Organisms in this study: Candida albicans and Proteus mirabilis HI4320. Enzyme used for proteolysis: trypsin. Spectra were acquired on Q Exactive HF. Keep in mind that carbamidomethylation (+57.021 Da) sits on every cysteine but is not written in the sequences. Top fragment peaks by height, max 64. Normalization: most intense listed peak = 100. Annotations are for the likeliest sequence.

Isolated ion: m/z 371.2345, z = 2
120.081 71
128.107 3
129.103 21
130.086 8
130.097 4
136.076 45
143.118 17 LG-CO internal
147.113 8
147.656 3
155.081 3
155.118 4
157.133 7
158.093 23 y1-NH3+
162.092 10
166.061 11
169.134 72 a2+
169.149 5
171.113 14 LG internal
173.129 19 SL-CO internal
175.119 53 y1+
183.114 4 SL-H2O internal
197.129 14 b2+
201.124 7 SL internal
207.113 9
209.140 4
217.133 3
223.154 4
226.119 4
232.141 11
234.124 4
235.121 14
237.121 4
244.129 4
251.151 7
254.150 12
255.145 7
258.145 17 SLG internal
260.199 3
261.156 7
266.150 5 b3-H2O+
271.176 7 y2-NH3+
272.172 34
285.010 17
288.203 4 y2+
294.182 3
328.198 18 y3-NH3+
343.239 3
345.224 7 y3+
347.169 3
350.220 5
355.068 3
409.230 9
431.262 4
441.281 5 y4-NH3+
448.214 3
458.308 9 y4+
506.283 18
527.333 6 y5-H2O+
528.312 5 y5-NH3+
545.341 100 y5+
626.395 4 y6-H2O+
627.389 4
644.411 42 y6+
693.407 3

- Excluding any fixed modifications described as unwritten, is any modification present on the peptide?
  The answer is no.

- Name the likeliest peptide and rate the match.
  PVSLGLR
Estimated confidence: high, 99%
Lower-ranked matches: none found